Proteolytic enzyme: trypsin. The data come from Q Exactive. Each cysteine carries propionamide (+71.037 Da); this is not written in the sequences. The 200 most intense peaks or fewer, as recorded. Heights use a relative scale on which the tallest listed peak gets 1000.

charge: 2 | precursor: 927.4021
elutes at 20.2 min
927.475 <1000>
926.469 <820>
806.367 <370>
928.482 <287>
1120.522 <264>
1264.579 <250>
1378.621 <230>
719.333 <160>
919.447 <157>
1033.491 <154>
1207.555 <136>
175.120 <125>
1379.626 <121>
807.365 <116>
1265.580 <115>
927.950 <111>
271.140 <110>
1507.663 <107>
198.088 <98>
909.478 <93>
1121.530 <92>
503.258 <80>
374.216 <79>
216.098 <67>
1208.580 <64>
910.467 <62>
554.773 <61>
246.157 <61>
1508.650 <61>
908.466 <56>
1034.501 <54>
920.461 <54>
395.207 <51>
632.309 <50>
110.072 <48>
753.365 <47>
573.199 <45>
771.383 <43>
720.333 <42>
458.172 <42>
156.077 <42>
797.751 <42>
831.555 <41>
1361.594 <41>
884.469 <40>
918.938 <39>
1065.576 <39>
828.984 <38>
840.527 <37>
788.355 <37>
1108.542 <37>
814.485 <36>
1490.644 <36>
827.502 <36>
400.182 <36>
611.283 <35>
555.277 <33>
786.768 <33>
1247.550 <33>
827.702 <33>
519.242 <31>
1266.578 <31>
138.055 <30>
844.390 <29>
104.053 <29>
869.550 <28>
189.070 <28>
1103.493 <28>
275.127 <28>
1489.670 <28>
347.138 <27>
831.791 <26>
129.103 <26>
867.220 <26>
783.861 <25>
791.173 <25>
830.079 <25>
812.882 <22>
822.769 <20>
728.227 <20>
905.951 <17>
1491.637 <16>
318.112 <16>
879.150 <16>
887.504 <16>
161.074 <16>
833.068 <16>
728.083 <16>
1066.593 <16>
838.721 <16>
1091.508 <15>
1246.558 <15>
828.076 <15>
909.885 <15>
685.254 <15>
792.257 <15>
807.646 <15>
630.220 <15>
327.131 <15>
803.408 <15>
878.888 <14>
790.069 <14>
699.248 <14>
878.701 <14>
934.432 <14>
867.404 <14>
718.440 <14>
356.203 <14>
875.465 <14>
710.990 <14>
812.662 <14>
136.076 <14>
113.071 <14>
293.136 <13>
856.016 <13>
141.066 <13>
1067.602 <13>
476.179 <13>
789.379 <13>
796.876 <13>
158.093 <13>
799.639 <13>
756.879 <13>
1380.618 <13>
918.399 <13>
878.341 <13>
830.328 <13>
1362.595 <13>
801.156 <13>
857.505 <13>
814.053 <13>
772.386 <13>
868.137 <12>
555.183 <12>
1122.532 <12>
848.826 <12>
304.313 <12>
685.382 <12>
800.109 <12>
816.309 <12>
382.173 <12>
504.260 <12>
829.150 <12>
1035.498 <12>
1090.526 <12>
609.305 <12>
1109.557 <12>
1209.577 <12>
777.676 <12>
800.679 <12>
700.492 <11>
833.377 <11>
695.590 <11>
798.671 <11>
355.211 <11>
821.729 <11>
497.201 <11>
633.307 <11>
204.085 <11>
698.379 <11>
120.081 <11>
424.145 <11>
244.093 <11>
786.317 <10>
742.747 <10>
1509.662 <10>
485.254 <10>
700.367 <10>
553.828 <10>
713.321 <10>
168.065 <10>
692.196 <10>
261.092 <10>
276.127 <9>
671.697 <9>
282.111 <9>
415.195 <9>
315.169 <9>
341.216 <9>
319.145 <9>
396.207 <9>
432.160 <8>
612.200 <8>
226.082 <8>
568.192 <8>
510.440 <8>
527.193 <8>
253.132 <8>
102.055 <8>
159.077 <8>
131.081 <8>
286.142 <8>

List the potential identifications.
#1 GTGMENGSSNLSSEEQAR (confidence 0.99)

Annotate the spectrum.
m/z 175.120: y1 +R
m/z 246.157: y2 +A
m/z 374.216: y3 +Q
m/z 503.258: y4 +E
m/z 719.333: y6 +SE
m/z 806.367: y7 +S
m/z 919.447: y8 +L
m/z 1033.491: y9 +N
m/z 1120.522: y10 +S
m/z 1207.555: y11 +S
m/z 1264.579: y12 +G
m/z 1378.621: y13 +N
m/z 1507.663: y14 +E
m/z 159.077: b2 +GT
m/z 216.098: b3 +G
m/z 347.138: b4 +M
m/z 476.179: b5 +E
m/z 158.093: y1-NH3
m/z 356.203: y3-H2O
m/z 788.355: y7-H2O
m/z 1103.493: y10-NH3
m/z 1246.558: y12-H2O
m/z 1247.550: y12-NH3
m/z 1361.594: y13-NH3
m/z 1490.644: y14-NH3
m/z 141.066: b2-H2O
m/z 198.088: b3-H2O
m/z 458.172: b5-H2O
m/z 573.199: b6-NH3
m/z 630.220: b7-NH3
m/z 131.081: a2
m/z 319.145: a4
m/z 918.399: precursor-H2O 2+
m/z 161.074: internal GM-CO
m/z 189.070: internal GM
m/z 226.082: internal EN-H2O
m/z 244.093: internal EN
m/z 261.092: internal ME
m/z 315.169: internal SNL
m/z 318.112: internal GME
m/z 102.055: imm(E)
m/z 104.053: imm(M)
m/z 504.260: y4 13C
m/z 720.333: y6 13C
m/z 807.365: y7 13C
m/z 1034.501: y9 13C
m/z 1035.498: y9 13C2
m/z 1121.530: y10 13C
m/z 1122.532: y10 13C2
m/z 1265.580: y12 13C
m/z 1266.578: y12 13C2
m/z 1362.595: y13-NH3 13C
m/z 1379.626: y13 13C
m/z 1380.618: y13 13C2
m/z 1491.637: y14-NH3 13C

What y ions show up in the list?
y1, y2, y3, y4, y6, y7, y8, y9, y10, y11, y12, y13 and y14.

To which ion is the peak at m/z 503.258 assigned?
For m/z 503.258, the assignment is y4: the last 4 residues (EQAR), charge 1+.

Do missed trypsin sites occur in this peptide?
No site was missed.

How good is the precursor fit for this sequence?
Theoretical m/z = 927.4001, thus error = +2.1 ppm.